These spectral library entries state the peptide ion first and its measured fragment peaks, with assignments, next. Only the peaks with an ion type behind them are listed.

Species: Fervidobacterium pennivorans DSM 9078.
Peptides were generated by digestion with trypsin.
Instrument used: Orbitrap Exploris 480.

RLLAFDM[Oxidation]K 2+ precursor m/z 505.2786
120.081 8 immonium F
129.102 40 y1-18
130.086 12 y1-17
147.113 21 y1
230.150 34 y2-64
253.165 1 b2-17
263.069 2 internal DM[Oxidation]
263.102 3 internal FD
270.192 2 b2
276.137 3 y2-18
294.148 25 y2
334.141 1 internal AFD
355.281 3 a3
383.277 6 b3
409.175 2 y3
426.317 3 a4
454.314 12 b4
473.279 51 precursor-64^2
496.274 1 precursor-18^2
496.768 2 precursor-17^2
573.386 7 a5
601.381 14 b5
688.411 3 a6
699.385 10 b6-17
716.408 100 b6
799.445 8 b7-64
863.448 5 b7
Confidence: secure

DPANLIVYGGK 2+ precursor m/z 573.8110
129.102 100 y1-18
130.086 35 y1-17
136.075 28 immonium Y
147.113 57 y1
185.092 56 a2
204.134 13 y2
213.087 47 b2
261.155 38 y3
266.114 18 b3-18
283.140 11 internal PAN
284.123 26 b3
341.220 13 internal NLI
398.165 19 b4
424.218 56 y4
523.288 43 y5
636.371 40 y6
749.454 18 y7
863.496 36 y8
934.537 24 y9
Confidence: secure

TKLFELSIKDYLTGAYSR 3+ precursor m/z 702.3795
120.081 69 immonium F
136.076 100 immonium Y
175.119 32 y1
230.150 45 b2
343.236 23 b3
553.275 44 y5
654.318 74 y6
767.405 36 y7
832.442 19 b15-17^2
881.964 50 y15^2
930.468 43 y8
938.499 53 y16^2
1042.621 54 b9-18
1045.492 65 y9
1173.594 50 y10
1373.720 22 y12
Confidence: secure

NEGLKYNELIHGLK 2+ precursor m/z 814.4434
129.102 100 y1-18
130.086 10 y1-17
136.076 63 immonium Y
147.113 26 y1
195.087 14 internal HG
216.098 22 a2
226.083 11 b2-18
244.093 63 b2
260.197 10 y2
301.114 70 b3
308.171 10 internal IHG
317.218 48 y3
357.176 16 internal NEL
386.205 11 a4
414.199 12 b4
454.277 53 y4
607.845 14 y10^2
656.337 11 b11^2
684.849 24 b12^2
687.340 10 b6-18
692.898 22 y12^2
705.359 15 b6
805.934 26 precursor-17^2
923.530 31 y8
1068.582 9 y9-18
1086.593 78 y9
1174.604 19 b10
1175.603 20 b10 iso1
1214.695 42 y10
1311.669 12 b11
1384.796 14 y12
Confidence: secure